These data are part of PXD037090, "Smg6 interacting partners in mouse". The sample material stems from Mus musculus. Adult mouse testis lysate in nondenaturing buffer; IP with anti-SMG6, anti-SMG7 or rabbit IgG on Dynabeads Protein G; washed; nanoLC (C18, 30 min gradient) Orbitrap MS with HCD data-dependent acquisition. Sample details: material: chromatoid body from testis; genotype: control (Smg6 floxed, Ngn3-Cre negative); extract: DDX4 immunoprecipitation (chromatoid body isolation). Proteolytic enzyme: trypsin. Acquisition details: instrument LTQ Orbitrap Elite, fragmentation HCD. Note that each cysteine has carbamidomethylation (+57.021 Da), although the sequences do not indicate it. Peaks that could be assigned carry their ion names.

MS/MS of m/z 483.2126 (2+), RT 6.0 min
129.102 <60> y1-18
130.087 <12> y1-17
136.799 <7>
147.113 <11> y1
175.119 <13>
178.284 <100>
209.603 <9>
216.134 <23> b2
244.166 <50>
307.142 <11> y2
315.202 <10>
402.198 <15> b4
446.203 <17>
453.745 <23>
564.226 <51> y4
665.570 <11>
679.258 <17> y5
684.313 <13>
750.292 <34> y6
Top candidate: SKADPCCK, 99%
Theoretical neutral mass: 964.4106 Da | Precursor mass error: +0.0 ppm | Backbone bonds with an ion: 5 of 7 | Species: Mus musculus | Measured neutral mass: 964.411 Da | Residues whose order the peaks leave open: S1-K2, P5-C6